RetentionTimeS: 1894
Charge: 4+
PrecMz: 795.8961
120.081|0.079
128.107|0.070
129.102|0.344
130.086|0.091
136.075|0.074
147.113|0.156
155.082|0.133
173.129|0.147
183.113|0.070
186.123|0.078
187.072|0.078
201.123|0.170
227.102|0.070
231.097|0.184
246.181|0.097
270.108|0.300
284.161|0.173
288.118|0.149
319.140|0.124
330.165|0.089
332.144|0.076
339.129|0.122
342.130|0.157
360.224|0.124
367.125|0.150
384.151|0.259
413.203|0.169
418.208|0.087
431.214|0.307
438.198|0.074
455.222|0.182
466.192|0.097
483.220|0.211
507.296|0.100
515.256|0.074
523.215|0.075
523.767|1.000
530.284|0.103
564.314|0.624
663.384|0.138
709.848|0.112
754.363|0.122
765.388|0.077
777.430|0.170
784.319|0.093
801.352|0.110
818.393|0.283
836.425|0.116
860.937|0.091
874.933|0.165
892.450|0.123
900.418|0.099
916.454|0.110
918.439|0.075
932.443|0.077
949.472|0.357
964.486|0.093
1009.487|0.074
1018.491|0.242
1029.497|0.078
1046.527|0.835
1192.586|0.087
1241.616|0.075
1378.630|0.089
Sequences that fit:
* VTTEVKSVEMHHEQLTEGVPGDNVGFNVK 99%
Calculated monoisotopic mass: 3179.5557 Da
Backbone bonds with an ion: 18 of 28
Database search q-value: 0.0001
Peptide ends: one end was not made by the enzyme
Ion assignments: 147.113: y1 | 246.181: y2 | 360.224: y3 | 507.296: y4 | 564.314: y5 | 663.384: y6 | 777.430: y7 | 892.450: y8 | 949.472: y9 | 1046.527: y10 | 523.767: y10 2+ | 201.123: b2 | 431.214: b4 | 530.284: b5 | 1241.616: b11 | 754.363: b13 2+ | 818.393: b14 2+ | 874.933: b15 2+ | 1018.491: b18 2+ | 129.102: y1-H2O | 130.086: y1-NH3 | 932.443: y9-NH3 | 1029.497: y10-NH3 | 515.256: y10-NH3 2+ | 183.113: b2-H2O | 284.161: b3-H2O | 413.203: b4-H2O | 916.454: b16-H2O 2+ | 1009.487: b18-H2O 2+ | 173.129: a2 | 155.082: int PG | 187.072: int EG | 231.097: int TE | 270.108: int PGD | 288.118: int TEG | 319.140: int GFN | 330.165: int TEV | 332.144: int TTE | 384.151: int PGDN | 418.208: int NVGF | 483.220: int PGDNV | 120.081: imm F

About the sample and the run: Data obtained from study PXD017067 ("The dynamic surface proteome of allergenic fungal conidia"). Sample details: organism: Alternaria alternata; material: resting conidia. Protease used: trypsin. Mass spectrometer: Q Exactive.